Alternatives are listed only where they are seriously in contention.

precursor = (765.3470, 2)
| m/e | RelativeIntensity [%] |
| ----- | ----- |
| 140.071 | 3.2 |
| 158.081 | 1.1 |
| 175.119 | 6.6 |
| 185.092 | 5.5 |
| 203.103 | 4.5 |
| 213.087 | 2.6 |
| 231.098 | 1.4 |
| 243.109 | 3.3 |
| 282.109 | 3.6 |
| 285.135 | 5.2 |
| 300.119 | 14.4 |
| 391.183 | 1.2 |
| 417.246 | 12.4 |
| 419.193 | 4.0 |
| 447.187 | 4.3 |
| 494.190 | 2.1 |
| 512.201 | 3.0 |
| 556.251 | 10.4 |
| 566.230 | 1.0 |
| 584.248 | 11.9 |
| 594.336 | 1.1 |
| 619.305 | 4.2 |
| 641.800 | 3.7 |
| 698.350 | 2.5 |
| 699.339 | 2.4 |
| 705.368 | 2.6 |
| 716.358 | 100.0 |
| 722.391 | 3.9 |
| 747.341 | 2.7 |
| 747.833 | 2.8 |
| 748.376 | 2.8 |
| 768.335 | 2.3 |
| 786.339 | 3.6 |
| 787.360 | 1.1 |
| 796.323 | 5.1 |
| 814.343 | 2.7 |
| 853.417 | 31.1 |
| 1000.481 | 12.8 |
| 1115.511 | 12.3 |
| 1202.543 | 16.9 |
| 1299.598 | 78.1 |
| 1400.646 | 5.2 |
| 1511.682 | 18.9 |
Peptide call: ETPSDFHPSDLER
ID confidence: secure, 99%
Modified residues: none
Precursor mass error: +0.0 ppm
Bonds covered: 10 of 12
Protein: Motile sperm domain-containing protein 2-like (LOC113508904, A0A7E5X5J5)
Protein positions: 17-29
Protein's organism: Trichoplusia ni
Stretches of unproven order: S9-D10, L11-E12
Fragment ions: y6 at 716.358 | y11 at 1299.598 | y7 at 853.417 | y10 at 1202.543 | internal PSD at 300.119 | y8 at 1000.481 | y3 at 417.246 | y9 at 1115.511 | internal PSDFH at 584.248 | y1 at 175.119 | internal PS at 185.092 | internal FH at 285.135 | y12 at 1400.646 | b7-H2O at 796.323 | a2 at 203.103 | internal PSDF at 447.187 | y5 at 619.305 | internal PSD-H2O at 282.109 | a7 at 786.339 | b5-H2O at 512.201 | b7 at 814.343 | b2-H2O at 213.087 | y6-H2O at 698.350 | b2 at 231.098

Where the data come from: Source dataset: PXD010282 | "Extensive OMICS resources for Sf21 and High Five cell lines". Organisms in this study: Spodoptera frugiperda and Trichoplusia ni. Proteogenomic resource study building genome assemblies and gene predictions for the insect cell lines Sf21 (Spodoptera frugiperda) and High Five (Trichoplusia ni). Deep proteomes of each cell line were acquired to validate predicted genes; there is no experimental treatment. Conditions of this sample: strain: High Five; material: cells; extract: tryptic peptides, high pH reversed-phase prefractionated; method: MaxQuant Andromeda peak list, HCD FTMS. Digestion was done with trypsin. Charge deconvolution was applied to those fragments whose charge was readable.